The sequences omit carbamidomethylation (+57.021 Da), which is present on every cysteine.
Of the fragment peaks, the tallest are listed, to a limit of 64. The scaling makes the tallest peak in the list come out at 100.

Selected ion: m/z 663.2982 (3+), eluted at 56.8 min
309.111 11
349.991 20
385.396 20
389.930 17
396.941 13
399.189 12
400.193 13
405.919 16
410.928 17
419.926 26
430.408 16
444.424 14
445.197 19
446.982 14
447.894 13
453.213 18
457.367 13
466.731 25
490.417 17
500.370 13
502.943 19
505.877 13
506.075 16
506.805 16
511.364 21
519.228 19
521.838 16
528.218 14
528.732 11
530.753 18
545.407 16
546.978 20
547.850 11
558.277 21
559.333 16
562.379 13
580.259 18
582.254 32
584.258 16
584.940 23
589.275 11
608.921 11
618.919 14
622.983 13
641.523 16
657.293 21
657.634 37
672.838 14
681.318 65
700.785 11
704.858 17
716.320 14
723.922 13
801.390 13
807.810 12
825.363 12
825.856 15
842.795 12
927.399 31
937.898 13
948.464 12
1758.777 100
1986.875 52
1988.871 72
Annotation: y3 453.213 | y4 582.254 | y5 681.318 | y7 927.399 | y8(2+) 528.218 | y14 1758.777 | b4 445.197 | b5 558.277 | b7 801.390 | b8(2+) 466.731 | b9(2+) 530.753 | b14(2+) 825.363 | y8-H2O(2+) 519.228 | prec-NH3(3+) 657.293 | prec 1986.875
Top hit: LDSELKN[+0.9840]MQDMVEDYR via the M+1 peak [0.85]
Modified residues: deamidation on N7; Molecular formula: C82H131N21O32S2; Calculated monoisotopic mass: 1985.8710 Da; Residues whose order the peaks leave open: L1-D2, S3-E4, K6-N7, D10-M11, Y15-R16

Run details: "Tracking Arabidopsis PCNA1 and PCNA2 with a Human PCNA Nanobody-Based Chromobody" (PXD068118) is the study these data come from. The biological material was derived from Arabidopsis thaliana. Sample conditions: material: flower buds; treatment: pull-down with RFP-Trap; extract: formaldehyde cross-linked RFP-Trap immunoprecipitate. Proteolysis: trypsin. For these measurements the instrument was timsTOF Pro 2.